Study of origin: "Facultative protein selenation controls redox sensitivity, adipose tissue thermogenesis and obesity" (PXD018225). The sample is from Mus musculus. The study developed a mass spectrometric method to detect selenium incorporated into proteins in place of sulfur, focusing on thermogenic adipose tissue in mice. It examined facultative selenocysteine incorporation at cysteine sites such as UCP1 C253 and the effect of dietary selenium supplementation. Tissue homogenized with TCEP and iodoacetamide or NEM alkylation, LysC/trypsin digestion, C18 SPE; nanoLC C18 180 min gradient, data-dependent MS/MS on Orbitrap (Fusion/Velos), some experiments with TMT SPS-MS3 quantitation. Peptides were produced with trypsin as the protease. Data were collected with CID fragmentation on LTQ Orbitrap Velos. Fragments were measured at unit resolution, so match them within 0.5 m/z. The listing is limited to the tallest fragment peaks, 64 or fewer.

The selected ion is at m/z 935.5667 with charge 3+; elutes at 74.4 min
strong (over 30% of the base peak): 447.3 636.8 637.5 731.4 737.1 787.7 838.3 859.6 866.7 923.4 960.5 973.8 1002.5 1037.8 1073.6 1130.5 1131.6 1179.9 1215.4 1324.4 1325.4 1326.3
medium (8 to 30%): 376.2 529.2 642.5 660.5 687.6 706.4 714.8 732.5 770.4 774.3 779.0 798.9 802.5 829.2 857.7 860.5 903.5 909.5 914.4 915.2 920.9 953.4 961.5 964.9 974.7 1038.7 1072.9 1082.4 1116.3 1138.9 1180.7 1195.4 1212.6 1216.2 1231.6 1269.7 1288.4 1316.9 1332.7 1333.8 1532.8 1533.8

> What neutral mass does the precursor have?
In daltons, 2803.678, from (m/z − 1.00728) × 3.

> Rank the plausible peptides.
[+229.1629]-SVLLGTK[+229.1629]DTVTTGLTGAANVAK[+229.1629]
ID confidence: 0.99

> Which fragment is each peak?
376.2 (y1); 447.3 (y2); 529.2 (b3); 636.8 (b8++); 642.5 (b4); 660.5 (y4); 687.6 (b9++); 731.4 (y5); 732.5 (y5 iso1); 737.1 (b10++); 787.7 (b11++); 802.5 (y6); 829.2 (b12-H2O++); 838.3 (b12++); 857.7 (b13-H2O++); 859.6 (y7); 860.5 (y7 iso1); 866.7 (b13++); 923.4 (b14++); 960.5 (y8); 961.5 (y8 iso1); 973.8 (b15++); 1002.5 (b16++); 1037.8 (b17++); 1073.6 (y9); 1082.4 (y18++); 1130.5 (y10 or b19++); 1138.9 (y19++); 1179.9 (b20++); 1195.4 (y20++); 1215.4 (b21++); 1231.6 (y11); 1332.7 (y12); 1532.8 (y14); 1533.8 (y14 iso1)